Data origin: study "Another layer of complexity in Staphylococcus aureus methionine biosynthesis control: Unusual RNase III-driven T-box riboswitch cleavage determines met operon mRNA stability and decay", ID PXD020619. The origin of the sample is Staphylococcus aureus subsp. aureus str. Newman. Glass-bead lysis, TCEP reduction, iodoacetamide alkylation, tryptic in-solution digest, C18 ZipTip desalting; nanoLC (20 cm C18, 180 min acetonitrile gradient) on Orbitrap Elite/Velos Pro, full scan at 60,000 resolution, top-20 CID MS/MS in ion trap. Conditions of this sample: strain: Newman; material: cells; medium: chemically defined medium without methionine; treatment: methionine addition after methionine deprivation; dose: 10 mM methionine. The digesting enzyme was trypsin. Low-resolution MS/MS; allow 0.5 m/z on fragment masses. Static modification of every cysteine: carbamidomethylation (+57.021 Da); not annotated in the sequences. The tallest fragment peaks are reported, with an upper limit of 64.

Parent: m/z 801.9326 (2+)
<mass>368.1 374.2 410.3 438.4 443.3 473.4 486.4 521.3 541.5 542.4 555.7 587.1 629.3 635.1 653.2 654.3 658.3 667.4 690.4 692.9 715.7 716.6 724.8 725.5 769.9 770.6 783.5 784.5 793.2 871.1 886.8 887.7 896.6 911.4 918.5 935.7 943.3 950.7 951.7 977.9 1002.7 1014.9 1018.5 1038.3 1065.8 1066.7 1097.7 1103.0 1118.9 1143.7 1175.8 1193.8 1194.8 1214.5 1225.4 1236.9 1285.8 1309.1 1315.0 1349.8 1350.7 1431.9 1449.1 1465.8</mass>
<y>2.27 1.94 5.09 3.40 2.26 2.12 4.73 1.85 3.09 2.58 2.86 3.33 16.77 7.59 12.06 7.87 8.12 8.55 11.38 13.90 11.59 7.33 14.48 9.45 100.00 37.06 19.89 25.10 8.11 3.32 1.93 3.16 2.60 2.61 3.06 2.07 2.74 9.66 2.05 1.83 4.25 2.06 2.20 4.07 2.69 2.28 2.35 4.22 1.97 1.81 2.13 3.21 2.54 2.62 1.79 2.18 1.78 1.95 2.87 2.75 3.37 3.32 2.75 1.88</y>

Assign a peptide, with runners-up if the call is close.
- SK[Label:13C(6)15N(2)]ADQDK[Label:13C(6)15N(2)]M[Oxidation]TQALVK[Label:13C(6)15N(2)] (secure)

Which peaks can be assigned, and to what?
438.4 y(4)+; 667.4 y(6)+; 950.7 y(8)+; 1193.8 y(10)+; 690.4 y(12)++; 410.3 b(4)+; 653.2 b(6)+; 1349.8 b(12)+; 724.8 b(13)++; 1175.8 y(10)-H2O+; 521.3 b(5)-NH3+; 918.5 b(8)-H2O+; 793.2 p-H2O++; 951.7 y(8)+ 13C; 1194.8 y(10)+ 13C